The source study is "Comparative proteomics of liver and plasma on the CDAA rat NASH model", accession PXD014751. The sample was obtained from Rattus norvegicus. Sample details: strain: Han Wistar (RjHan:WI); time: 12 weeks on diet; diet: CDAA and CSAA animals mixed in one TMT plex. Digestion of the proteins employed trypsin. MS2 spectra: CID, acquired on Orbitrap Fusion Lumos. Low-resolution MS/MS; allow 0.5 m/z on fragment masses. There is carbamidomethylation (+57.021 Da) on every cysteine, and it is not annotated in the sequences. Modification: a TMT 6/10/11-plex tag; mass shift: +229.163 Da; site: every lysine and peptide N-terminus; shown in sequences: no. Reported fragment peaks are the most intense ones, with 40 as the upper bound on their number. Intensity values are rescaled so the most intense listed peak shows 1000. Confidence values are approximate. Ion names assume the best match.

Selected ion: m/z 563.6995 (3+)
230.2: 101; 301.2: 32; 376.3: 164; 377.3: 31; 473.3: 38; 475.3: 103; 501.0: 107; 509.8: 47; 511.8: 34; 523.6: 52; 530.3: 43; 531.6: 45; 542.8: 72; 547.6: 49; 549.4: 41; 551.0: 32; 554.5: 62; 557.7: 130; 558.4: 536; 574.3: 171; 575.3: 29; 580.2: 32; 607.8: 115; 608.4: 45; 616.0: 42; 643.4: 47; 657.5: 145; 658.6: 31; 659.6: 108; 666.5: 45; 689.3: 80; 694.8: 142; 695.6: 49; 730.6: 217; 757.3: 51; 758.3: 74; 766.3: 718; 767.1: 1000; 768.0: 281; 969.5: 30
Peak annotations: y1 +K = 376.3, y2 +V = 475.3, y3 +V = 574.3, y4 +D = 689.3, y7++ +ALK = 616.0, y8++ +S = 659.6, y9++ +A = 694.8, b1 +A = 301.2, b3++ +AS = 230.2, b4 +A = 530.3, b5 +L = 643.4, b6++ +K = 501.0, b7++ +D = 558.4, b8++ +V = 607.8, b9++ +V = 657.5, b7-H2O++ = 549.4, precursor-H2O+++ = 557.7, y1 isotope = 377.3, y3 isotope = 575.3
Leading candidate: AASALKDVVK
Probability correct: 0.99
Mods: only the fixed ones
Chemical formula: C68[13C]12H140N15[15N]3O20
Calculated mass: 1688.0805 Da
Mass error: -2.3 ppm
Bonds covered: 9 of 9
Source protein: Protein disulfide-isomerase A6 (Pdia6, Q63081)
Position in protein: 68-77
Taxon: Rattus norvegicus